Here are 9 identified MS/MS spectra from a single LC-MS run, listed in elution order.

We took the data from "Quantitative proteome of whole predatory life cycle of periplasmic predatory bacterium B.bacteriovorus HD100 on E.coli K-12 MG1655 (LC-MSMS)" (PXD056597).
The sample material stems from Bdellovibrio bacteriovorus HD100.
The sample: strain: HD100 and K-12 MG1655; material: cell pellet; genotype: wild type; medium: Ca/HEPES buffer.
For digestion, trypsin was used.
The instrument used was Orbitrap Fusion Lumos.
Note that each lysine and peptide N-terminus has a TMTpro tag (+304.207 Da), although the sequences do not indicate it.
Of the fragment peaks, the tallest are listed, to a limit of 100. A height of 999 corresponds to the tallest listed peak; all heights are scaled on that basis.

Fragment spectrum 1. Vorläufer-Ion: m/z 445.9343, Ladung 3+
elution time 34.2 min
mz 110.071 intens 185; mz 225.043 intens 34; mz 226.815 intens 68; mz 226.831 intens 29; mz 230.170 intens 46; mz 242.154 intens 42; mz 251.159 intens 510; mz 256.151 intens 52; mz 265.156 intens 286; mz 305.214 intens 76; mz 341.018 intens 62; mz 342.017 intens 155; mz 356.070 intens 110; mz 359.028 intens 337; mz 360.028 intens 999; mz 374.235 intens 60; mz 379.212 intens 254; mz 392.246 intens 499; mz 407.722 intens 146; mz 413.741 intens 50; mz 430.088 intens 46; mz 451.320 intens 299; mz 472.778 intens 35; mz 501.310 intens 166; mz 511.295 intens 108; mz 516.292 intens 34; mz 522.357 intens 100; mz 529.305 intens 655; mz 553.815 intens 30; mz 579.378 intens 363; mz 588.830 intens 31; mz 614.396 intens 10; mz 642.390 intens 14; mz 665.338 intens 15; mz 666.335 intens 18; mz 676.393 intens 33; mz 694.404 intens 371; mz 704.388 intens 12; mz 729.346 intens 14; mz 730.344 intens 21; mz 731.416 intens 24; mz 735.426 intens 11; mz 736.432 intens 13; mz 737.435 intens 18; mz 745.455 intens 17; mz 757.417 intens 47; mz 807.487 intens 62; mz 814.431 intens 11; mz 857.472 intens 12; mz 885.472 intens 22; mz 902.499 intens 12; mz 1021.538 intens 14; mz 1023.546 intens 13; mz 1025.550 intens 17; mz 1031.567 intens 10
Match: SHLDGAK
Reliability: almost certain
Runners-up: none close
Ions assigned: H immonium at 110.071; b2-H2O++ at 256.151; b2++ at 265.156; tag ion at 305.214; b4++ at 379.212; b1 at 392.246; b5++ at 407.722; y1 at 451.320; y6++ at 472.778; a2 at 501.310; b2-H2O at 511.295; y2 at 522.357; b2 at 529.305; y3 at 579.378; a3 at 614.396; b3 at 642.390; y4-H2O at 676.393; y4 at 694.404; b4 at 757.417; y5 at 807.487; b5 at 814.431; b6 at 885.472

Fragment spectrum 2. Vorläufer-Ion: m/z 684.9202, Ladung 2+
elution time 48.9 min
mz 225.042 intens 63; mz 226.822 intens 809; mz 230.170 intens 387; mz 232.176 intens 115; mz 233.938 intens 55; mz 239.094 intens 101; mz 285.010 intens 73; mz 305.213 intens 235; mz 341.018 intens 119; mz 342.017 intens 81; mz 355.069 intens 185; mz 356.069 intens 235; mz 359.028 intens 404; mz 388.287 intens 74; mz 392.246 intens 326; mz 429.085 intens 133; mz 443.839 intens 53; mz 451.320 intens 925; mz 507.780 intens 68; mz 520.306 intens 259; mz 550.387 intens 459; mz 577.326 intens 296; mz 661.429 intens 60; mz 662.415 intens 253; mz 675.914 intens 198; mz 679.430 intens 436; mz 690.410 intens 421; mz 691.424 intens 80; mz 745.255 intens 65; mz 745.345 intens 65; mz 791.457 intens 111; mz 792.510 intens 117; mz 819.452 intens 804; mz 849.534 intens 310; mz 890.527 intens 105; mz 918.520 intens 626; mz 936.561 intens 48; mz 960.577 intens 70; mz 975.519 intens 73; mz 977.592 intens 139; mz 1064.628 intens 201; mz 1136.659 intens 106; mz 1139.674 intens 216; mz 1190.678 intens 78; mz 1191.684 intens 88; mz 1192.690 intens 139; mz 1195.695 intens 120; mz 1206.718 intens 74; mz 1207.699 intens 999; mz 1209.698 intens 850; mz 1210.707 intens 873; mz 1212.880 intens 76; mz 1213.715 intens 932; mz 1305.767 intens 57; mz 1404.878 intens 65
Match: SQGIEVK
Reliability: almost certain
Runners-up: none close
Ions assigned: tag ion at 305.213; b1 at 392.246; y1 at 451.320; b2 at 520.306; y2 at 550.387; b3 at 577.326; a4 at 662.415; parent-H2O++ at 675.914; y3 at 679.430; b4 at 690.410; a5 at 791.457; y4 at 792.510; b5 at 819.452; y5 at 849.534; a6 at 890.527; b6 at 918.520; y6 at 977.592

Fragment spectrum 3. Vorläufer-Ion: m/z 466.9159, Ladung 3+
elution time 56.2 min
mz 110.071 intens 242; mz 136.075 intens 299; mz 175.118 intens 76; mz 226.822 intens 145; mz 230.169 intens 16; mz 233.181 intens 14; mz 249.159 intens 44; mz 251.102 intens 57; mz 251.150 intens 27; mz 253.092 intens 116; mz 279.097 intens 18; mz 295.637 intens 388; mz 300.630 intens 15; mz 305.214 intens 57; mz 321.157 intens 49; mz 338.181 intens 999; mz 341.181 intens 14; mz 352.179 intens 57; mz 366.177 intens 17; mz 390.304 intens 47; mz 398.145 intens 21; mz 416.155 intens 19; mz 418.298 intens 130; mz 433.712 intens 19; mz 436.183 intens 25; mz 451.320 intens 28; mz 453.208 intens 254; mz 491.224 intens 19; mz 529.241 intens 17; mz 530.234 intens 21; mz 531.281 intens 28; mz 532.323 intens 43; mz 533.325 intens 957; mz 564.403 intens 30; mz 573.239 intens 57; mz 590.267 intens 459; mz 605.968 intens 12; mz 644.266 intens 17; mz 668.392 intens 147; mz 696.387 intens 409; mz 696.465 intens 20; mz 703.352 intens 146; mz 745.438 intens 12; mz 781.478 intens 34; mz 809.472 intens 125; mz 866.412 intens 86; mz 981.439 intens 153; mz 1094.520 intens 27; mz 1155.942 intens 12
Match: IDYLHDYR
Reliability: almost certain
Runners-up: none close
Ions assigned: H immonium at 110.071; Y immonium at 136.075; y1 at 175.118; internal DY-CO at 251.102; internal LH at 251.150; internal HD at 253.092; internal DY at 279.097; y4++ at 295.637; tag ion at 305.214; y2-NH3 at 321.157; y2 at 338.181; y5++ at 352.179; internal LHD at 366.177; a1 at 390.304; internal HDY at 416.155; b1 at 418.298; y6++ at 433.712; y3-NH3 at 436.183; y3 at 453.208; y7++ at 491.224; internal DYLH at 529.241; b6++ at 531.281; b2 at 533.325; y4-NH3 at 573.239; y4 at 590.267; a3 at 668.392; b3 at 696.387; y5 at 703.352; a4 at 781.478; b4 at 809.472; y6 at 866.412; y7 at 981.439

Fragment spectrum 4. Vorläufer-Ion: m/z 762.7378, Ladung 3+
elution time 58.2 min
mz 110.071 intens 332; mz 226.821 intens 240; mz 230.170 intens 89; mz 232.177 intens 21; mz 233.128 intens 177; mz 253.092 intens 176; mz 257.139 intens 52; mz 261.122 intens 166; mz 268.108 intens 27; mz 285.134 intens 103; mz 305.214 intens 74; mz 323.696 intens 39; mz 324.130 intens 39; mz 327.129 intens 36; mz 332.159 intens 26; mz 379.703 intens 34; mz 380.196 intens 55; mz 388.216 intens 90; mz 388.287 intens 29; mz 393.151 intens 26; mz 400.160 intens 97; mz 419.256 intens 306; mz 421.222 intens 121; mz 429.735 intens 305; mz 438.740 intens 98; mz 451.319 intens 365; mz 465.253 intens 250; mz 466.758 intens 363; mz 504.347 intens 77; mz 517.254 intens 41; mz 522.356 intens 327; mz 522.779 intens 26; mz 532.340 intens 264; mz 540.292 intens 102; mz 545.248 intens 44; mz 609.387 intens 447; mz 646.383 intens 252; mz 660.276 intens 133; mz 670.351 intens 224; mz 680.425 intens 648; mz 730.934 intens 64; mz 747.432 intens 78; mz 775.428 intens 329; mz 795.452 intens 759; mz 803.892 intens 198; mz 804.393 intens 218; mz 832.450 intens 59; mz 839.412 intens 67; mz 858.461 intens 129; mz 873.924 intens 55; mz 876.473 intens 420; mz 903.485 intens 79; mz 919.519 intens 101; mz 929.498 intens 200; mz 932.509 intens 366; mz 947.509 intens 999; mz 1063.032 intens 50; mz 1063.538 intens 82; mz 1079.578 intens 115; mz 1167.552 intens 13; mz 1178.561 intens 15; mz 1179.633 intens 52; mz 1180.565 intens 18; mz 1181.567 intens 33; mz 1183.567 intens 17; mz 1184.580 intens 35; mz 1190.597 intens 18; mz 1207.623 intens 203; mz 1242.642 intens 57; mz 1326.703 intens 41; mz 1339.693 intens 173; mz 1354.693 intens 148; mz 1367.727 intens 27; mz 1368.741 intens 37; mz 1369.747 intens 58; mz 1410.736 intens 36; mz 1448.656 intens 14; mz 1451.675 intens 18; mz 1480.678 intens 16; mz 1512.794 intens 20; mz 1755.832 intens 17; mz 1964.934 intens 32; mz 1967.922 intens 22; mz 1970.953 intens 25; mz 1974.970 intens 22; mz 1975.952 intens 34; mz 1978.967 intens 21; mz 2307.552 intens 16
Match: NINETAPYFHDASAK
Reliability: almost certain
Runners-up: none close
Ions assigned: H immonium at 110.071; internal PY-CO at 233.128; internal HD at 253.092; internal FH-CO at 257.139; internal PY at 261.122; internal FH at 285.134; tag ion at 305.214; internal HDA at 324.130; internal APY at 332.159; internal FHD at 400.160; b1 at 419.256; y1 at 451.319; y6++ at 466.758; a2 at 504.347; y2 at 522.356; b2 at 532.340; y7++ at 540.292; internal PYFH at 545.248; y3 at 609.387; b3 at 646.383; internal PYFHD at 660.276; y9++ at 670.351; y4 at 680.425; a4 at 747.432; b4 at 775.428; y5 at 795.452; b11++ at 803.892; b11++ isotope at 804.393; b12++ at 839.412; b5-H2O at 858.461; b13-H2O++ at 873.924; b5 at 876.473; a6 at 919.519; b6-H2O at 929.498; y6 at 932.509; b6 at 947.509; y7 at 1079.578; a8 at 1179.633; b8-NH3 at 1190.597; b8 at 1207.623; y8 at 1242.642; a9 at 1326.703; y9 at 1339.693; b9 at 1354.693; y10 at 1410.736

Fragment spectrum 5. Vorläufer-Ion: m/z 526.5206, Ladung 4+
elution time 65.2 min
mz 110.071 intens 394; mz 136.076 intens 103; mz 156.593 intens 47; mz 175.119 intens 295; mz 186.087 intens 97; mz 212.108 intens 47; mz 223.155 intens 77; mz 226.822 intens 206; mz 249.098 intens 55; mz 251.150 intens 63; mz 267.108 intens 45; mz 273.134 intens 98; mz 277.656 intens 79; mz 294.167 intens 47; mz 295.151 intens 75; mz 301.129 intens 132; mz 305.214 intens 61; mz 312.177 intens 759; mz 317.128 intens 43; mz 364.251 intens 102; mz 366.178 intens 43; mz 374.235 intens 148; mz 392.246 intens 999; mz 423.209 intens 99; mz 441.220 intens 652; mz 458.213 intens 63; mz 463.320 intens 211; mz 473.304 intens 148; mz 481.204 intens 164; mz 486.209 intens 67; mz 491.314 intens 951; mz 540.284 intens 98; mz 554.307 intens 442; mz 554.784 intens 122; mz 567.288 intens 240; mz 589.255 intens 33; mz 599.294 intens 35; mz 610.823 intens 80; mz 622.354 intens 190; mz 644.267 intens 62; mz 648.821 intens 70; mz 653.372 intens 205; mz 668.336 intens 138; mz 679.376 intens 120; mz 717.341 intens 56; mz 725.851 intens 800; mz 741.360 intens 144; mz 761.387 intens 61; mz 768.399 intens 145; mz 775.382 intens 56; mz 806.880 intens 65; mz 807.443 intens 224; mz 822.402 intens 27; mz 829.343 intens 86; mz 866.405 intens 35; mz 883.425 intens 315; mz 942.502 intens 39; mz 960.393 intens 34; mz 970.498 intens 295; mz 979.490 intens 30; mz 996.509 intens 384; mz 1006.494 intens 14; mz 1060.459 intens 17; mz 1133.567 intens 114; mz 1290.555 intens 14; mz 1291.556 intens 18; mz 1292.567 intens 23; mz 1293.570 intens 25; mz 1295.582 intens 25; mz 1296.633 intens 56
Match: SVMGQYHLDDVLEHR
Reliability: almost certain
Runners-up: none close
Ions assigned: H immonium at 110.071; Y immonium at 136.076; y2++ at 156.593; y1 at 175.119; internal GQ at 186.087; y3-H2O++ at 212.108; internal HL-CO at 223.155; internal EH-H2O at 249.098; internal HL at 251.150; internal EH at 267.108; internal YH-CO at 273.134; y4++ at 277.656; y2-H2O at 294.167; internal YH at 301.129; tag ion at 305.214; y2 at 312.177; internal MGQ at 317.128; a1 at 364.251; internal HLD at 366.178; b1 at 392.246; y3-H2O at 423.209; y3 at 441.220; a2 at 463.320; b2-H2O at 473.304; internal HLDD at 481.204; internal GQYH at 486.209; b2 at 491.314; y4 at 554.307; y9++ at 567.288; b8++ at 610.823; b3 at 622.354; y10++ at 648.821; y5 at 653.372; b9++ at 668.336; b4 at 679.376; b10-NH3++ at 717.341; b10++ at 725.851; y12++ at 741.360; y6 at 768.399; b11++ at 775.382; y13++ at 806.880; y7-NH3 at 866.405; y7 at 883.425; a6 at 942.502; b6 at 970.498; y8-NH3 at 979.490; y8 at 996.509; y9 at 1133.567; y10 at 1296.633

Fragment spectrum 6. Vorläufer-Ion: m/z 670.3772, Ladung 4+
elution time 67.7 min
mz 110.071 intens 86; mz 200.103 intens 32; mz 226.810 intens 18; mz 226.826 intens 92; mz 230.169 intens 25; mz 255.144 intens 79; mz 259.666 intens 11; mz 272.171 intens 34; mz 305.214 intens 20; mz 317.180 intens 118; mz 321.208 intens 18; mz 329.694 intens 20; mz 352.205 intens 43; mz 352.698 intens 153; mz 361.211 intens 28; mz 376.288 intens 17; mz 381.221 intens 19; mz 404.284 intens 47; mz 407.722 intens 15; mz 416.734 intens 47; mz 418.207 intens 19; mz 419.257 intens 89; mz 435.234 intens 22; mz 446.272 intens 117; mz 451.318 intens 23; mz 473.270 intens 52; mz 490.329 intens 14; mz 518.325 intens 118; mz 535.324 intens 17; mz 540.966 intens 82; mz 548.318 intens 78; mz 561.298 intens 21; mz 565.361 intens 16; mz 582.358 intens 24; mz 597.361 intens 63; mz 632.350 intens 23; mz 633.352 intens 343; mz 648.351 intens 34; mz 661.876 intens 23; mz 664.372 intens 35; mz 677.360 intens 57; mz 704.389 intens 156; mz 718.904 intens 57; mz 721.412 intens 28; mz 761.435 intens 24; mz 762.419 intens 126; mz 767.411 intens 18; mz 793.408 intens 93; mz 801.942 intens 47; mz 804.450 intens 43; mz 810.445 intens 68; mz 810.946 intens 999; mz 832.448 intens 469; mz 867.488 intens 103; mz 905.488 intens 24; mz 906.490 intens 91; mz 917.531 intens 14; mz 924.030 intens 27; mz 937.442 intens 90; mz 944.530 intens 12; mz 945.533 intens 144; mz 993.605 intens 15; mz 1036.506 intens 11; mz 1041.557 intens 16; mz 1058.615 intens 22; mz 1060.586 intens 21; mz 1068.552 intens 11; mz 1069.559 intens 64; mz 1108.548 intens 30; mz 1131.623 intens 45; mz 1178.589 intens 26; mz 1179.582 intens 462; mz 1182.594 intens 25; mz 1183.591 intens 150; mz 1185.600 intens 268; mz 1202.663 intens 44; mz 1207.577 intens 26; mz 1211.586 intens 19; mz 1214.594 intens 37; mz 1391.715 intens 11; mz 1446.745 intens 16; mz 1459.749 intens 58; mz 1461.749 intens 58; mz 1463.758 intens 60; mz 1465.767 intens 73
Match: NVDAQLLPSNESLKDTVAR
Reliability: almost certain
Runners-up: none close
Ions assigned: internal AQ at 200.103; tag ion at 305.214; b1 at 419.257; y4 at 446.272; a2 at 490.329; b2 at 518.325; y12+++ at 540.966; y5 at 561.298; y8++ at 597.361; b3 at 633.352; b4 at 704.389; y10++ at 718.904; y11++ at 762.419; y12-H2O++ at 801.942; a5 at 804.450; y12++ at 810.946; b5 at 832.448; y13++ at 867.488; a6 at 917.531; y14++ at 924.030; b6 at 945.533; y6 at 993.605; b7 at 1058.615
Probable co-eluting peptide: VMEELYPR (2+), giving y2 at 272.171; y3 at 435.234; b2 at 535.324; y4 at 548.318; y5 at 677.360; b4 at 793.408; b5 at 906.490; y7 at 937.442; b6 at 1069.559

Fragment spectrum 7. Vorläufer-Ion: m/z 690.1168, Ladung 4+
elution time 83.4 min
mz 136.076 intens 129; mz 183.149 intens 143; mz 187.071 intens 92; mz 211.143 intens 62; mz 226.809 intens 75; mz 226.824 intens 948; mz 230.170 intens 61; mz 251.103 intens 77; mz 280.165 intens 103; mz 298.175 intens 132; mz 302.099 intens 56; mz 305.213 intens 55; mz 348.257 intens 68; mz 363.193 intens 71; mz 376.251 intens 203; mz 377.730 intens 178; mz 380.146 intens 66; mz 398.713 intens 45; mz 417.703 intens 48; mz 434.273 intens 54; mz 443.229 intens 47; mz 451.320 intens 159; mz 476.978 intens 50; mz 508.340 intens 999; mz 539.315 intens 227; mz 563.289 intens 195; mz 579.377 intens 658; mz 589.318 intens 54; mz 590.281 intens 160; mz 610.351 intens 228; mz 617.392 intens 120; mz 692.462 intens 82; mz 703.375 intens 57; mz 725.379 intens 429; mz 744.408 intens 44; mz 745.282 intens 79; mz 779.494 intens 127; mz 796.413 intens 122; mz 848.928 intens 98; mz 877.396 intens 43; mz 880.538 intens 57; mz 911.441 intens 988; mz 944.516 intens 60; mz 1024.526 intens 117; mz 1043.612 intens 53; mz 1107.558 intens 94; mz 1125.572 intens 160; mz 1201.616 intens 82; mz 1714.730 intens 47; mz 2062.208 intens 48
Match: AYADADLTPISYEYTSLAGK
Reliability: almost certain
Runners-up: none close
Ions assigned: Y immonium at 136.076; internal PI-CO at 183.149; internal AD at 187.071; internal PI at 211.143; internal SY at 251.103; internal PIS-H2O at 280.165; internal PIS at 298.175; internal DAD at 302.099; tag ion at 305.213; a1 at 348.257; b1 at 376.251; internal SYE at 380.146; y1 at 451.320; y2 at 508.340; b2 at 539.315; y3 at 579.377; internal PISYE at 590.281; b3 at 610.351; y4 at 692.462; b4 at 725.379; y5 at 779.494; b5 at 796.413; y6 at 880.538; b6 at 911.441; b7 at 1024.526; y7 at 1043.612; b8-H2O at 1107.558; b8 at 1125.572

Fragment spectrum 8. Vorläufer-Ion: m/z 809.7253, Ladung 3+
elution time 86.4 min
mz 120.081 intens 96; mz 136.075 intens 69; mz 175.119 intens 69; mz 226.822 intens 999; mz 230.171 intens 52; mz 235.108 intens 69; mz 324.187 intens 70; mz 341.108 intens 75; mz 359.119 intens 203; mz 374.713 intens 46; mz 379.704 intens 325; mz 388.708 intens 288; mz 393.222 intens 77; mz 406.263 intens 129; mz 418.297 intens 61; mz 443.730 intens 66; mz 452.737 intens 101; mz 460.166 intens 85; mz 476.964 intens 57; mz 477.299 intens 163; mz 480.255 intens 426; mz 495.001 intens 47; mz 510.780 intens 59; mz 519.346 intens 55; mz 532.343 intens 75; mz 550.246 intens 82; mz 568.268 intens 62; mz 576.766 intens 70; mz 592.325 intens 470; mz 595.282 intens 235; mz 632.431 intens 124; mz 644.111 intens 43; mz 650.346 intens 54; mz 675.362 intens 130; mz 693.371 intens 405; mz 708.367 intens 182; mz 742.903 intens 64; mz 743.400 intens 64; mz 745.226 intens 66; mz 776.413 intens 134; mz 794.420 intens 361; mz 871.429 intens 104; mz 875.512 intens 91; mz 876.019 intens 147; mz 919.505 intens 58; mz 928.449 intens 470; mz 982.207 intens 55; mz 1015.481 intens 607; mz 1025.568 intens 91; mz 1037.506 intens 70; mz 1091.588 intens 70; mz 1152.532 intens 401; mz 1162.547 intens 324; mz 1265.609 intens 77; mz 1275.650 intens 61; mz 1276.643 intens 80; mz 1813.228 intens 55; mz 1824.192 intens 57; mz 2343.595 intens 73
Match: TADTTQDDLFSGYLDSFAR
Reliability: almost certain
Runners-up: none close
Ions assigned: F immonium at 120.081; Y immonium at 136.075; y1 at 175.119; internal FS at 235.108; internal QDD at 359.119; y3 at 393.222; b1 at 406.263; internal TQDD at 460.166; b2 at 477.299; y4 at 480.255; b3 at 592.325; y5 at 595.282; b4-H2O at 675.362; b4 at 693.371; y6 at 708.367; b5-H2O at 776.413; b5 at 794.420; y7 at 871.429; y8 at 928.449; y9 at 1015.481; b7 at 1037.506; b8 at 1152.532; y10 at 1162.547; b9 at 1265.609

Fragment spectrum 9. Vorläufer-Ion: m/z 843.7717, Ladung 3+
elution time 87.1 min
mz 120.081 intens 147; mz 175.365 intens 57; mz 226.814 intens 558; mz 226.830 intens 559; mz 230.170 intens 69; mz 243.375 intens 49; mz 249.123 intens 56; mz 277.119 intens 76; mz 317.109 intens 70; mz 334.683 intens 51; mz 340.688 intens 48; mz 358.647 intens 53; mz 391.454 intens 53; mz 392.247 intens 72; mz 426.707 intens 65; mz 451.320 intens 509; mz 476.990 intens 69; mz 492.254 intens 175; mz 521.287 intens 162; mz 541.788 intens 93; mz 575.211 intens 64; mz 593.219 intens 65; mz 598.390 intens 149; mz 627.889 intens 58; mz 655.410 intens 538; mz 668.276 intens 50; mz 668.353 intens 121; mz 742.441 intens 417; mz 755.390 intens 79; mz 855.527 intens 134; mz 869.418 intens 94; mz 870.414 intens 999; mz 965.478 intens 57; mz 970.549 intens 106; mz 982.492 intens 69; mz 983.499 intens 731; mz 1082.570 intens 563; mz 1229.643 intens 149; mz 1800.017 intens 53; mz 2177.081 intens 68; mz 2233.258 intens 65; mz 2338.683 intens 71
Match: SEFSDLVFENSDLSGFK
Reliability: almost certain
Runners-up: none close
Ions assigned: F immonium at 120.081; internal EF-CO at 249.123; internal EF at 277.119; internal NSD at 317.109; b1 at 392.247; y1 at 451.320; b2 at 521.287; y2 at 598.390; y3 at 655.410; b3 at 668.353; y4 at 742.441; b4 at 755.390; y5 at 855.527; b5 at 870.414; y6 at 970.549; b6 at 983.499; b7 at 1082.570; b8 at 1229.643